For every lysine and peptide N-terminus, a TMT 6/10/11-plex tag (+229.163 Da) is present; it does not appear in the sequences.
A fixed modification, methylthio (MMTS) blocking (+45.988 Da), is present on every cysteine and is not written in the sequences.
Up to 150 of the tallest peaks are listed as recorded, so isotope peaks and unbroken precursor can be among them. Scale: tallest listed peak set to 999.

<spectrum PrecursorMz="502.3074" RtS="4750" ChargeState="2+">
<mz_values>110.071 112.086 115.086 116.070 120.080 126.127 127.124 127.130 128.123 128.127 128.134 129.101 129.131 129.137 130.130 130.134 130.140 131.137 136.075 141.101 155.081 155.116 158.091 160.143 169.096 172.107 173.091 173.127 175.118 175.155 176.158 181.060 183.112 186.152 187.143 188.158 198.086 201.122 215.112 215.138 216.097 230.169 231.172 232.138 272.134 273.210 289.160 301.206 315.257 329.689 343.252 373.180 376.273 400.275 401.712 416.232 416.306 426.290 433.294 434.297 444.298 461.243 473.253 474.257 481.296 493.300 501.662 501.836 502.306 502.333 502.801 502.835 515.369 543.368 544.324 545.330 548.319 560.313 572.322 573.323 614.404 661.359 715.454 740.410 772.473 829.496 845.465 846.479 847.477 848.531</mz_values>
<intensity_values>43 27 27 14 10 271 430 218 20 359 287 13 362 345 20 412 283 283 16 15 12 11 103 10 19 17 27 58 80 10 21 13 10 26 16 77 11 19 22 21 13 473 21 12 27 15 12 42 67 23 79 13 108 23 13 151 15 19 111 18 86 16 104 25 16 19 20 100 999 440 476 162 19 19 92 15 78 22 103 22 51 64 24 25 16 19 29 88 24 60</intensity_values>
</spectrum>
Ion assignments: 175.118 is y1 +R; 232.138 is y2 +G; 289.160 is y3 +G; 461.243 is y5 +AT; 560.313 is y6 +V; 661.359 is y7 +T; 343.252 is b1 +L; 444.298 is b2 +T; 543.368 is b3 +V; 614.404 is b4 +A; 715.454 is b5 +T; 772.473 is b6 +G; 829.496 is b7 +G; 158.091 is y1-NH3; 215.112 is y2-NH3; 272.134 is y3-NH3; 373.180 is y4-NH3; 426.290 is b2-H2O; 315.257 is a1; 416.306 is a2; 515.369 is a3; 493.300 is precursor-H2O^2+; 502.306 is precursor^2+; 198.086 is int. TGG-H2O; 216.097 is int. TGG; 112.086 is R-NH3 immonium; 230.169 is tag ion; 126.127 is tag reporter; 127.124 is tag reporter; 127.130 is tag reporter; 128.123 is tag reporter; 128.127 is tag reporter; 128.134 is tag reporter; 129.131 is tag reporter; 129.137 is tag reporter; 130.130 is tag reporter; 130.134 is tag reporter; 130.140 is tag reporter; 131.137 is tag reporter; 231.172 is tag ion 13C
Leading candidate: LTVATGGR (confidence 99%)
Mods: only the fixed ones | Order not fixed by the main ion series: none

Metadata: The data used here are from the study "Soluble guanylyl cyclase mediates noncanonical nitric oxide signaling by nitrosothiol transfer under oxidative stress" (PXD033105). The study's record names Mus musculus and Rattus norvegicus. Digestion of the proteins employed trypsin. Instrument: Q Exactive HF.